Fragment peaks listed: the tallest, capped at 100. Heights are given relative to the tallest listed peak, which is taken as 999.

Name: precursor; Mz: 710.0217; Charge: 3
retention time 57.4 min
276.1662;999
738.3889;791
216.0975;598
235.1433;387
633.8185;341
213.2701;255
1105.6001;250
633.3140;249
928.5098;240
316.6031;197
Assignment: VYSQASVGAPPM(+15.99)SVPHLDTR, probability 60%
Neutral mass: 2127.043 Da
Ion assignments: 276.1662 y2; 738.3889 y6; 633.3140 y11++; 235.1433 a2; 216.0975 internal SQ; 633.8185 y11++ isotope

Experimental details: In terms of species, the sample is from Microbacterium sp. Conditions of this sample: strain: Viu2A. The digestion used trypsin. Spectra were acquired on Q Exactive HF.